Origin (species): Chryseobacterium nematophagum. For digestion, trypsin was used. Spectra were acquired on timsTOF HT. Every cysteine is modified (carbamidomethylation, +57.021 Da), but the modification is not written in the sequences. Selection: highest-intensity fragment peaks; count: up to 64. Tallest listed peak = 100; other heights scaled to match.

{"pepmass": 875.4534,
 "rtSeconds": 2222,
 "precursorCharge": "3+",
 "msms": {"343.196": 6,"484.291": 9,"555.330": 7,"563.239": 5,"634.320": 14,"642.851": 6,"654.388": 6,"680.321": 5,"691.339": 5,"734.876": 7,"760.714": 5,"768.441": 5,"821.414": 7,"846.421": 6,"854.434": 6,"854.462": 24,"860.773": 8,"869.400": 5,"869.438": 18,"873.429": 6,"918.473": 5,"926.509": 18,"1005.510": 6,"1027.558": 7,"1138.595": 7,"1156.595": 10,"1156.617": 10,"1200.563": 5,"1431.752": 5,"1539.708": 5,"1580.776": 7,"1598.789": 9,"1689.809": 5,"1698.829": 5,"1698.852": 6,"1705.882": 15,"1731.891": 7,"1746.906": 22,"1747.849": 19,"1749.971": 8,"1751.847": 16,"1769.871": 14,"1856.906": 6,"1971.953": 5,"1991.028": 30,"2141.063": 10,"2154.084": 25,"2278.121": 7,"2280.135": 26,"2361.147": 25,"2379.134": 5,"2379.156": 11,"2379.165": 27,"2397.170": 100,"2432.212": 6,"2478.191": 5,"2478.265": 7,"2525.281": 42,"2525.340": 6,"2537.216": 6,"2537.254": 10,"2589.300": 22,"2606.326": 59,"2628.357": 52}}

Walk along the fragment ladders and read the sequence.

Taking the precursor at m/z 875.4534 with its charge of 3+, we get a neutral mass of 2623.338 Da.

y ladder, starting at 19.018 for water plus a proton, read from the C-terminus:
y? 484.291: +465.273 = unidentified residues
y? 555.330: +71.039 = A
y? 654.388: +99.058 = V
y? 768.441: +114.053 = N
y? 926.509: +158.068 = possibly A + S, or G + T
y? 1027.558: +101.049 = T
y? 1156.595: +129.037 = E
y? 1431.752: +275.157 = possibly F + K
y? 1991.028: +559.276 = unidentified residues
y? 2154.084: +163.056 = Y
y? 2397.170: +243.086 = possibly D + Q, or E + N, or G + W
y? 2525.281: +128.111 = K
From the end of the y ladder to the whole peptide (MH+): 99.06 = V

b ions in order from the N-terminus, measured from a proton (1.007):
b? 343.196: +342.189 = possibly R + W
b? 634.320: +291.124 = possibly Q + Y
b? 691.339: +57.019 = G
b? 918.473: +227.134 = possibly A + R, or L/I + N, or Q + V
b? 1005.510: +87.037 = S
b? 1698.829: +693.319 = unidentified residues
b? 1769.871: +71.042 = A
b? 1856.906: +87.035 = S
b? 2141.063: +284.157 = possibly Q + R
b? 2278.121: +137.058 = H
b? 2379.156: +101.035 = T
Delta mass, final b ion to full peptide (MH+ minus water): 227.18 = possibly K + V

From b 343.196, y 2397.170 and the neutral mass: 115.01 = D
From b 343.196, y 2154.084 and the neutral mass: 128.07 = Q
From b 1005.510, y 1431.752 and the neutral mass: 188.09 = possibly S + T

Combined: VKDQYG<227.134>S<188.09><275.157>ETASNVAHT<227.18>. These steps give only the mass of each gap.

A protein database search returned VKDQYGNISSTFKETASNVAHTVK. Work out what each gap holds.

The gap of 227.134 is NI, calculated 227.127.
The gap of 188.09 is ST, calculated 188.080.
The gap of 275.157 is FK, calculated 275.163.
The gap of 227.18 is VK, calculated 227.163.
Calculated mass 2623.324 Da; observed 2623.338 Da.

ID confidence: near certain
Ion assignments:
  484.291 y4
  555.330 y5
  654.388 y6
  768.441 y7
  926.509 y9
  1027.558 y10
  1156.595 y11
  642.851 y12^2
  1431.752 y13
  1991.028 y19
  2154.084 y20
  2397.170 y22
  2525.281 y23
  343.196 b3
  634.320 b5
  691.339 b6
  918.473 b8
  1005.510 b9
  734.876 b13^2
  1698.829 b15
  1769.871 b16
  1856.906 b17
  2141.063 b20
  2278.121 b21
  2379.156 b22
  2478.191 b23
  1138.595 y11-18
  1580.776 b14-17
  1751.847 b16-18
  2361.147 b22-18
  869.438 precursor-18^3